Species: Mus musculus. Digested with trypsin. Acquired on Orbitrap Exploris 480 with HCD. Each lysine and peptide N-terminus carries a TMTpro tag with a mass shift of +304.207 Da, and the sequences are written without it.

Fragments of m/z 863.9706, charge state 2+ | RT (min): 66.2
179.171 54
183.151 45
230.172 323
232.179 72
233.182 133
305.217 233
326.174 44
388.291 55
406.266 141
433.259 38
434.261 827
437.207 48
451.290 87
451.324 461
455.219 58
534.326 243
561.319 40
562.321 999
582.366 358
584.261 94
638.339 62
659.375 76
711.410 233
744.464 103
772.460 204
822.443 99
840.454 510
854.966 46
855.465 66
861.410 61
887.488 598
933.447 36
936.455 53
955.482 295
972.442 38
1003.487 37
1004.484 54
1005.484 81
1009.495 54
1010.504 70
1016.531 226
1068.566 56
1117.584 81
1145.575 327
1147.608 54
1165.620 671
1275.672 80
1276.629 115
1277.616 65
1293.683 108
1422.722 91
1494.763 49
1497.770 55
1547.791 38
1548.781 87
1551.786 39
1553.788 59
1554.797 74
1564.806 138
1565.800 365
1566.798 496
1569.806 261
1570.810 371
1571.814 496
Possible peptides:
  EQPLDEEMK (prob. 0.99)
Modifications: only the fixed ones | Calculated monoisotopic mass: 1725.9104 Da | Species: Mus musculus | Residues the ladder does not order: none
Annotated peaks: 451.324 y1 | 582.366 y2 | 711.410 y3 | 840.454 y4 | 955.482 y5 | 1068.566 y6 | 1165.620 y7 | 1293.683 y8 | 434.261 b1 | 562.321 b2 | 659.375 b3 | 772.460 b4 | 887.488 b5 | 1016.531 b6 | 1145.575 b7 | 822.443 y4-18 | 1147.608 y7-18 | 1275.672 y8-18 | 638.339 y8-18^2 | 406.266 a1 | 534.326 a2 | 744.464 a4 | 1117.584 a7 | 854.966 prec-18^2 | 855.465 prec-17^2 | 326.174 internal PLD | 455.219 internal PLDE | 584.261 internal PLDEE | 305.217 whole tag